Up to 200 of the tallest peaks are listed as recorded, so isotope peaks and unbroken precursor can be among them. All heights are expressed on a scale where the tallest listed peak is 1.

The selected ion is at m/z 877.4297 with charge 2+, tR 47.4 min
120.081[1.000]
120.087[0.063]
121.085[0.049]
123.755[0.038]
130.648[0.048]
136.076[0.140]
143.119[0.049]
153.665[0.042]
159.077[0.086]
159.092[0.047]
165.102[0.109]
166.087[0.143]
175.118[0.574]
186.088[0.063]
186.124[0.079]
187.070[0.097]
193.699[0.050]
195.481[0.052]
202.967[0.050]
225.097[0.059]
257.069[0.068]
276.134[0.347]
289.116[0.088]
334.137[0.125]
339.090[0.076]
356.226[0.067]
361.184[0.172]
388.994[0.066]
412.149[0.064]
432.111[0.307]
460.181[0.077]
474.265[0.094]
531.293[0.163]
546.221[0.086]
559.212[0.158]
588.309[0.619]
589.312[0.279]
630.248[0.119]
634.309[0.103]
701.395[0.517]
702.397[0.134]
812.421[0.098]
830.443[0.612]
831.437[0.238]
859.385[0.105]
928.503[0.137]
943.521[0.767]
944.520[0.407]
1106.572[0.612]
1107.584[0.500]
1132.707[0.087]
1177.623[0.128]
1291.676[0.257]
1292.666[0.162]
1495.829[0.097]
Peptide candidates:
  DAFQNAYLELGGLGER isolated at M+1 - 90%
PTMs: none
Monoisotopic mass: 1751.8479 Da
Bond coverage: 13 of 15
Stretches of unproven order: D1-A2, G14-E15
Fragment ions: 120.08 imm(F), 943.52 y9, 588.31 y6, 830.44 y8, 1106.57 y10, 175.12 y1, 701.40 y7, 1107.58 y10 13C, 944.52 y9 13C, 276.13 internal FQ, 589.31 y6 13C, 1291.68 y12, 361.18 y3, 531.29 y5, 559.21 b5-NH3, 136.08 imm(Y), 702.40 y7 13C, 1177.62 y11, 334.14 b3, 630.25 b6-NH3, 812.42 y8-H2O, 187.07 b2, 474.27 y4, 159.08 a2, 186.09 internal NA, 121.09 imm(F) 13C

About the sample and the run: Species sampled: Homo sapiens. Digestion: trypsin. Fragmentation method: HCD.